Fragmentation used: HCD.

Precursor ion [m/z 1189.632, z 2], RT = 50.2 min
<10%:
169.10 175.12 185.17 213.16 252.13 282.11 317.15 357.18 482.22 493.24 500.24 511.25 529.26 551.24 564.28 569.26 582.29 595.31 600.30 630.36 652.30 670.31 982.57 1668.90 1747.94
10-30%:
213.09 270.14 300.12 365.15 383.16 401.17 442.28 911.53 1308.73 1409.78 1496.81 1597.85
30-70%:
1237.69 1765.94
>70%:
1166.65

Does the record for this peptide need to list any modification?
No modification to report.

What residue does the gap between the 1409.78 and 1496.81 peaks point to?
gap=87.03; residue=serine (S); residue mass=87.03

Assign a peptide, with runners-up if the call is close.
VLPDSTPATSTAAPSAPALSTPGIR [confident, 99%]

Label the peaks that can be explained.
169.10 [int(PA)], 175.12 [y1], 185.17 [a2], 213.09 [int(PD)], 213.16 [b2], 252.13 [int(TPA-H2O)], 270.14 [int(TPA)], 282.11 [int(PDS-H2O)], 300.12 [int(PDS)], 357.18 [int(STPA)], 401.17 [int(PDST)], 442.28 [y4], 529.26 [int(PATSTA)], 569.26 [int(PDSTPA)], 595.31 [b6-H2O], 630.36 [y6], 911.53 [y9], 982.57 [y10], 1166.65 [y12], 1237.69 [y13], 1308.73 [y14], 1409.78 [y15], 1496.81 [y16], 1597.85 [y17], 1668.90 [y18], 1747.94 [y19-H2O], 1765.94 [y19]

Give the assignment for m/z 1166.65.
The identity of the m/z 1166.65 peak is y12: the last 12 residues (PSAPALSTPGIR), charge 1+.

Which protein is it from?
Linker for activation of T-cells family member 1 (LAT, O43561), residues 164 to 188.

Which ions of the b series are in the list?
b2.

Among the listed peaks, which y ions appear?
y1, y4, y6, y9, y10, y12, y13, y14, y15, y16, y17, y18 and y19.